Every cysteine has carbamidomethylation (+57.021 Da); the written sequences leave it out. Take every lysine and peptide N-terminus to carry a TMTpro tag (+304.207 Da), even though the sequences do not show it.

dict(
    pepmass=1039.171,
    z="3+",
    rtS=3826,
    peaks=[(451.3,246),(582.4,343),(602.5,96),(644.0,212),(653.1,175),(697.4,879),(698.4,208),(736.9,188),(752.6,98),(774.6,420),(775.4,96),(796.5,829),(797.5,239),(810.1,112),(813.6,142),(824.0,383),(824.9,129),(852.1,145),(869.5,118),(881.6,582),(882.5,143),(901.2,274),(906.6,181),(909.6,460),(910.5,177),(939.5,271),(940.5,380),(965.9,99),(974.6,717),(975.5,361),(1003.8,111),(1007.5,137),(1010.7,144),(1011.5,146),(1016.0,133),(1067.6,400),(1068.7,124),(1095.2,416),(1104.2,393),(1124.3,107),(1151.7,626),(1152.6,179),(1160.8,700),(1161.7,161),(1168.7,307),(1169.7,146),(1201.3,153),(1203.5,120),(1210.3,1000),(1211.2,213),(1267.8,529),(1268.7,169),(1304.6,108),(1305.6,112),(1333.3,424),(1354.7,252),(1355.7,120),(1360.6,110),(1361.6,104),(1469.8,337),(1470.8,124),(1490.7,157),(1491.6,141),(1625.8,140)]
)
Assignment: HTQENCETWGVN(deam)GETGTLVDMK (98%)
Mods: deamidation on N12 | Chemical formula: C119[13C]14H209N31[15N]4O46S2 | Monoisotopic mass: 3114.4883 Da | Explained intensity: 71% | Cleavages seen: 14 of 21 | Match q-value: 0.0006 | Source protein: T-complex protein 1 subunit gamma (CCT3, P49368) | Species: Homo sapiens | Observed mass: 3114.491 Da
Ion assignments:
| m/z | ion |
|---|---|
| 451.3 | y1 |
| 582.4 | y2 |
| 697.4 | y3 |
| 796.5 | y4 |
| 909.6 | y5 |
| 1010.7 | y6 |
| 1067.6 | y7 |
| 1168.7 | y8 |
| 1354.7 | y10 |
| 1469.8 | y11 |
| 1625.8 | y13 |
| 813.6 | y13++ |
| 906.6 | y14++ |
| 1203.5 | b7 |
| 602.5 | b7++ |
| 1304.6 | b8 |
| 653.1 | b8++ |
| 1490.7 | b9 |
| 774.6 | b10++ |
| 824.0 | b11++ |
| 881.6 | b12++ |
| 974.6 | b14++ |
| 1104.2 | b17++ |
| 1160.8 | b18++ |
| 1210.3 | b19++ |
| 1267.8 | b20++ |
| 1333.3 | b21++ |
| 1016.0 | b15-H2O++ |
| 1095.2 | b17-H2O++ |
| 698.4 | y3 isotope |
| 797.5 | y4 isotope |
| 910.5 | y5 isotope |
| 1068.7 | y7 isotope |
| 1169.7 | y8 isotope |
| 1355.7 | y10 isotope |
| 1470.8 | y11 isotope |
| 1491.6 | b9 isotope |

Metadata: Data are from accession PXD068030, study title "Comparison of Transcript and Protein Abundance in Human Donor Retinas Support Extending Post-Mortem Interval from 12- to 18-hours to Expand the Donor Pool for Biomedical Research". organism=Homo sapiens. The study tested whether extending the post-mortem interval from 12 to 18 hours changes transcript and protein abundance in human donor retinas. Paired eyes from 7 donors were used: the right eye retina was preserved at 12 hours and the left eye at 18 hours. Proteins were measured by TMTpro 16-plex quantitative proteomics, with all samples in one multiplex split into high-pH fractions. Retina punches were lysed in SDS/TEAB by bead beating and sonication, then S-Trap trypsin digested and TMTpro 16-plex labelled. The mixture was split into 20 online high-pH fractions, then run on low-pH 140-min RP LC on an Orbitrap Eclipse with SPS-MS3. Digestion enzyme: trypsin. Note that the data were acquired on Orbitrap Eclipse with CID fragmentation. Fragment m/z values are accurate only to about 0.5.